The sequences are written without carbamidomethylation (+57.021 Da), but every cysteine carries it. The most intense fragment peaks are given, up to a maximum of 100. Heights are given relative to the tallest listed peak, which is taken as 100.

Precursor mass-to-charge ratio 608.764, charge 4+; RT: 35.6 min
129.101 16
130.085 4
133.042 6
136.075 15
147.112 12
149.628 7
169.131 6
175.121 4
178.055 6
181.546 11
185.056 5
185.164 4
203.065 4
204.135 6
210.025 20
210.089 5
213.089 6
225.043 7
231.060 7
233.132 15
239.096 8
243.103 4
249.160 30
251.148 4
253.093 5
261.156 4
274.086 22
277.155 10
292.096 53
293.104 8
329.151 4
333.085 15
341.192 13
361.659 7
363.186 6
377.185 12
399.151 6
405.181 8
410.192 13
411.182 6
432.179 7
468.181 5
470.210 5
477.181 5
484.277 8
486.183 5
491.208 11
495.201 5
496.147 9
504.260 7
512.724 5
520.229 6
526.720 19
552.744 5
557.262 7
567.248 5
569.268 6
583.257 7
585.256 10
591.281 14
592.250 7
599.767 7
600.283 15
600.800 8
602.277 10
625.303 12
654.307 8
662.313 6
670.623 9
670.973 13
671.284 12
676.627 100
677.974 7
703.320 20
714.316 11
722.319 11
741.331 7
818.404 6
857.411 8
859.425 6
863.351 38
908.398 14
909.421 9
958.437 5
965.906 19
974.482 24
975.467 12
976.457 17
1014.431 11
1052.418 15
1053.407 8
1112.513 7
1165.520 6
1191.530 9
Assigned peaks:
  147.112 y1
  204.135 y2
  341.192 y3
  602.277 y5
  703.320 y6
  863.351 y7
  432.179 y7^2
  552.744 y10^2
  1191.530 y11
  722.319 y13^2
  908.398 y17^2
  965.906 y18^2
  1014.431 y19^2
  676.627 y19^3
  714.316 y20^3
  292.096 b3
  405.181 b4
  129.101 y1-18
  130.085 y1-17
  585.256 y5-17
  958.437 y8-18
  274.086 b3-18
  377.185 a4
  399.151 PN[+0.9840]GE internal
  486.183 PN[+0.9840]GES internal
  133.042 imm C(cam)
Suggested sequence: GSM[+15.9949]IPN[+0.9840]GESVHDSGAICTCTHGK 98%
Modifications: oxidation on M3 and deamidation on N6; Formula: C96H154N30O38S3; Calculated monoisotopic mass: 2431.0202 Da; Matched intensity: 42%; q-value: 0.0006; Source protein: Mucin-5AC (MUC5AC, P98088); Position in protein: 767-789; Order not fixed by the main ion series: G1-M3, G7-V10, H11-D12, G14-I16, C19-T20

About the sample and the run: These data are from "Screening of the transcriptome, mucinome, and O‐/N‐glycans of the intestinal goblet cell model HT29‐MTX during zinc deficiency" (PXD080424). Species: Homo sapiens. The sample was digested using trypsin. Spectra were acquired by HCD fragmentation; the instrument was Orbitrap Eclipse.